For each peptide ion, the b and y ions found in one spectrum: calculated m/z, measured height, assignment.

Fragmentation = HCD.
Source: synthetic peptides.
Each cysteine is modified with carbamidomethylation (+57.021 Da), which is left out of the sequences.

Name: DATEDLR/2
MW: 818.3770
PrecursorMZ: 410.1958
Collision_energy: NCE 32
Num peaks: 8
175.119 15 y1+
187.071 22 b2+
288.203 100 y2+
317.164 3 y5++
403.230 33 y3+
532.273 33 y4+
633.320 61 y5+
704.357 2 y6+

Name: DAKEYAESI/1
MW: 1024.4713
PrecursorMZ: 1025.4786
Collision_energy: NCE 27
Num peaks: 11
315.166 22 b3+
348.177 9 y3+
444.209 87 b4+
582.277 9 y5+
607.272 70 b5+
678.309 66 b6+
711.320 8 y6+
807.352 100 b7+
839.415 20 y7+
894.384 51 b8+
910.452 20 y8+

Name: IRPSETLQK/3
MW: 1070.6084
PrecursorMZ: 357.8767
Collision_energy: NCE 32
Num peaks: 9
147.113 66 y1+
270.192 82 b2+
275.171 55 y2+
388.255 36 y3+
454.277 84 b4+
489.303 43 y4+
583.320 100 b5+
684.367 41 b6+
705.378 18 y6+

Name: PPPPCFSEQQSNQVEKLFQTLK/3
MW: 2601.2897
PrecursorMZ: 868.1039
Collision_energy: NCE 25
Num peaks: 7
147.113 14 y1+
195.113 14 b2+
717.901 14 y12++
1006.593 29 y8+
1105.662 29 y9+
1156.073 14 y19++
1204.599 100 y20++

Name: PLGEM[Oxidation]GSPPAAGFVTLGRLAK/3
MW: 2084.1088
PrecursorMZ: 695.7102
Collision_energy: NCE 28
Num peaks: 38
147.113 13 y1+
211.144 26 b2+
218.150 6 y2+
268.166 10 b3+
379.748 13 y7++
397.208 16 b4+
429.282 23 y8++
502.816 13 y9++
531.327 23 y10++
544.244 10 b5+
544.357 45 y5+
566.846 13 y11++
601.265 3 b6+
650.890 6 y13++
657.441 29 y6+
688.297 32 b7+
699.417 100 y14++
742.933 13 y15++
758.488 100 y7+
771.444 29 y16++
844.961 26 y17++
857.557 45 y8+
877.948 3 b18++
909.483 6 y18++
934.490 6 b19++
937.993 52 y19++
953.440 16 b10+
970.009 10 b20++
994.535 6 y20++
1004.625 10 y9+
1024.477 10 b11+
1061.647 19 y10+
1081.498 42 b12+
1132.684 6 y11+
1203.721 3 y12+
1228.567 13 b13+
1300.774 6 y13+
1397.826 6 y14+

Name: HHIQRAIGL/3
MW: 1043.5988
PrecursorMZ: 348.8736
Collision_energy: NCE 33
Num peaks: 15
132.102 65 y1+
138.066 9 b2++
189.123 30 y2+
258.638 4 b4++
275.125 70 b2+
336.688 100 b5++
372.207 56 b6++
388.209 7 b3+
428.749 10 b7++
457.259 12 b8++
516.268 5 b4+
529.346 7 y5+
657.404 10 y6+
672.369 4 b5+
743.406 7 b6+

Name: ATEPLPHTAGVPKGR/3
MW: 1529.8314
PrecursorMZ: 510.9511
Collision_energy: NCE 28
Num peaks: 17
173.092 14 b2+
229.148 9 y4++
302.135 1 b3+
360.235 1 y3+
393.235 1 y8++
457.288 15 y4+
461.764 8 y9++
510.291 100 y10++
566.833 6 y11++
613.378 8 y6+
615.359 100 y12++
679.881 11 y13++
684.415 7 y7+
730.404 4 y14++
785.463 13 y8+
922.522 2 y9+
1019.574 8 y10+